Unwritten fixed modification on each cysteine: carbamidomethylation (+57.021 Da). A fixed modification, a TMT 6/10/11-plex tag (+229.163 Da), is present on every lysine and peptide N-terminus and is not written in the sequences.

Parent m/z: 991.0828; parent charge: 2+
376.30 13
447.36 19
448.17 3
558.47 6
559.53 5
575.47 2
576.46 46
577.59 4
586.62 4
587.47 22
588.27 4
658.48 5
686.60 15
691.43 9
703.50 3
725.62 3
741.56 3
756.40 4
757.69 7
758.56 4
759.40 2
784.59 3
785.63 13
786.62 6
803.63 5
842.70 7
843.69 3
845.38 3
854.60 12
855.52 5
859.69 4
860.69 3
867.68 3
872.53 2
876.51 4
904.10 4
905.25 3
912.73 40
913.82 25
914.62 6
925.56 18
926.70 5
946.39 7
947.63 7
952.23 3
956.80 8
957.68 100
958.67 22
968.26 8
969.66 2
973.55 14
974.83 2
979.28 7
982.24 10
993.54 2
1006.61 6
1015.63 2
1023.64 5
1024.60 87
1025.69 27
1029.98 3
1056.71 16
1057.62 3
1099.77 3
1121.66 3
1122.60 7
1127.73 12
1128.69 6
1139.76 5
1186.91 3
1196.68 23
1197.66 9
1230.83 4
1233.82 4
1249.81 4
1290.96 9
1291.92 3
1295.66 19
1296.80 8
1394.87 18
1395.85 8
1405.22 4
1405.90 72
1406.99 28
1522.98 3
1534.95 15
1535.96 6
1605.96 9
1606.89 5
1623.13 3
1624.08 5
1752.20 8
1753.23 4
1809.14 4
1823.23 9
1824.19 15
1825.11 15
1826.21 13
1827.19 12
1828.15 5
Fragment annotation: 376.30 -> y1 | 447.36 -> y2 | 576.46 -> y3 | 691.43 -> y4 | 854.60 -> y5 | 925.56 -> y6 | 1024.60 -> y7 | 1139.76 -> y8 | 1196.68 -> y9 | 1295.66 -> y10 | 1394.87 -> y11 | 587.47 -> b1 | 686.60 -> b2 | 785.63 -> b3 | 842.70 -> b4 | 957.68 -> b5 | 1056.71 -> b6 | 1127.73 -> b7 | 1290.96 -> b8 | 1405.90 -> b9 | 1534.95 -> b10 | 1605.96 -> b11 | 558.47 -> y3-H2O | 1006.61 -> y7-H2O | 1121.66 -> y8-H2O | 1122.60 -> y8-NH3 | 658.48 -> a2 | 757.69 -> a3 | 1099.77 -> a7 | 982.24 -> precursor-H2O(2+) | 448.17 -> y2 isotope | 577.59 -> y3 isotope | 588.27 -> b1 isotope | 786.62 -> b3 isotope | 843.69 -> b4 isotope | 855.52 -> y5 isotope | 926.70 -> y6 isotope | 958.67 -> b5 isotope | 1025.69 -> y7 isotope | 1057.62 -> b6 isotope | 1128.69 -> b7 isotope | 1197.66 -> y9 isotope | 1291.92 -> b8 isotope | 1296.80 -> y10 isotope | 1395.85 -> y11 isotope | 1406.99 -> b9 isotope | 1535.96 -> b10 isotope | 1606.89 -> b11 isotope
Proposed peptide: KVVGDVAYDEAK
Certainty: 0.99
Elemental formula: C81[13C]12H152N17[15N]3O26
Calculated monoisotopic mass: 1980.1500 Da
Error: +0.5 ppm
Matched intensity: 70%
Cleavages seen: 11 of 11
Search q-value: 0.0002
From protein: C-1-tetrahydrofolate synthase, cytoplasmic (MTHFD1, P11586)
Protein's organism: Homo sapiens
Neutral mass: 1980.151 Da

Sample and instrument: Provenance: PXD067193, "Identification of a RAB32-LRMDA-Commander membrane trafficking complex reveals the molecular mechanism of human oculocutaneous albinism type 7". The material is from Homo sapiens. For digestion, trypsin was used. Fragmentation used: CID. Expect fragment mass errors of up to 0.5 m/z.